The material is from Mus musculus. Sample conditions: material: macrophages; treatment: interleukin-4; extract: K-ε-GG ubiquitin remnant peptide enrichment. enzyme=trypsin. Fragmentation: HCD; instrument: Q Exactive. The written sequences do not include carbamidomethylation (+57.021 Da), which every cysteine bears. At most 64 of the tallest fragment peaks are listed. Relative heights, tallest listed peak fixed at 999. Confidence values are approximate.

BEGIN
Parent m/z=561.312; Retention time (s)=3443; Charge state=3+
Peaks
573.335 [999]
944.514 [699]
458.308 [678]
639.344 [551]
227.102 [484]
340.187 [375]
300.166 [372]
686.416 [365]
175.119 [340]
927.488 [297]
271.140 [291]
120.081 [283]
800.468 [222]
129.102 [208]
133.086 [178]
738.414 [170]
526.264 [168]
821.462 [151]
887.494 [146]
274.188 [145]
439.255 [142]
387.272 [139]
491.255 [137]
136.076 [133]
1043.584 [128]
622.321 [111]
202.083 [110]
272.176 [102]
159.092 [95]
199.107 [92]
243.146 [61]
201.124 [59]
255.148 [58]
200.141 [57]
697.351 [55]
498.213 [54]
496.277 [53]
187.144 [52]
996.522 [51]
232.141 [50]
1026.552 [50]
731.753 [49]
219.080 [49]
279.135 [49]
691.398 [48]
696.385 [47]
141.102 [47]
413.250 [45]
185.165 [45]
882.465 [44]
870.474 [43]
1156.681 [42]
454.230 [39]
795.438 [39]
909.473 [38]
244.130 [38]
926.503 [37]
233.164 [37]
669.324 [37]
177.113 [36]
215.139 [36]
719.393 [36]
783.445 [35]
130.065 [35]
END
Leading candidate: GK(gg)PEIVGSNLDALVR (very high, 99%)
Modified residues: a diglycine remnant of ubiquitin on K2
Chemical formula: C72H124N22O24
Calculated mass: 1680.9159 Da
Matched intensity: 73%
Cleavages seen: 12 of 14
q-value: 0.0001
Protein match: Condensin complex subunit 1 (Ncapd2, Q8K2Z4)
Organism: Mus musculus
Precursor neutral mass: 1680.914 Da
Residues the ladder does not order: G1-K2, P3-E4
Peaks accounted for:
175.119 → y1
199.107 → int. PE-CO
202.083 → int. SN
227.102 → int. PE
244.130 → int. VGS
272.176 → a2
274.188 → y2
300.166 → b2
340.187 → int. PEI
387.272 → y3
439.255 → int. PEIV
458.308 → y4
496.277 → int. PEIVG
526.264 → b4
573.335 → y5
622.321 → b5-NH3
639.344 → b5
686.416 → y6
738.414 → b6
795.438 → b7
800.468 → y7
870.474 → y8-NH3
882.465 → b8
887.494 → y8
926.503 → y9-H2O
927.488 → y9-NH3
944.514 → y9
1026.552 → y10-NH3
1043.584 → y10
1156.681 → y11